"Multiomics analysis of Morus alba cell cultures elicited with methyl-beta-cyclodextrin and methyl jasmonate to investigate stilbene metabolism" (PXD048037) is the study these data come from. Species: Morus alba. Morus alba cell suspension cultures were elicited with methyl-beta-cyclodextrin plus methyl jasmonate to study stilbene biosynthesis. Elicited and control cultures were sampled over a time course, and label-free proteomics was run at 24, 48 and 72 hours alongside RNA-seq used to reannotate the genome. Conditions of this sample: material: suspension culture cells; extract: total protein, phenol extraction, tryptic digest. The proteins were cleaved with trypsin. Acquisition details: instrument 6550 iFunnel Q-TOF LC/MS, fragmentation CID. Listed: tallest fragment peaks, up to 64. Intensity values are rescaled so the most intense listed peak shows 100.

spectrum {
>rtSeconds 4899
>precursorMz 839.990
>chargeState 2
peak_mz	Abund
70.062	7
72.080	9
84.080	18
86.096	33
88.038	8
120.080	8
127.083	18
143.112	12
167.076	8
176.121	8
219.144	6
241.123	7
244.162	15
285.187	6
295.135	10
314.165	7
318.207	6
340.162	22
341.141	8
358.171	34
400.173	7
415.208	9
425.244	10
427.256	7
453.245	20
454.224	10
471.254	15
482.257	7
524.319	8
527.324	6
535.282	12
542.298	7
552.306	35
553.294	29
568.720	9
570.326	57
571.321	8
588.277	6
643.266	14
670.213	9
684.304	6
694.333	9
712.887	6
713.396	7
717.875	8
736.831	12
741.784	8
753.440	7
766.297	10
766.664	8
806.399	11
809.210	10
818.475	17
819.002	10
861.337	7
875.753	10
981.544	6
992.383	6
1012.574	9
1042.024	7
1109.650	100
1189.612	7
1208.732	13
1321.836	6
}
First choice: [Carbamyl]-EGKLVPLLTEAGALPK (35%)
Peak labels: y2 = 244.162 | y11 = 1109.650 | y12 = 1208.732 | b3 = 358.171 | b4 = 471.254 | b5 = 570.326 | b3-H2O = 340.162 | b3-NH3 = 341.141 | b4-H2O = 453.245 | b4-NH3 = 454.224 | b5-H2O = 552.306 | b5-NH3 = 553.294 | Imm-P = 70.062 | Imm-V = 72.080 | Imm-K-NH3 = 84.080 | Imm-L/I = 86.096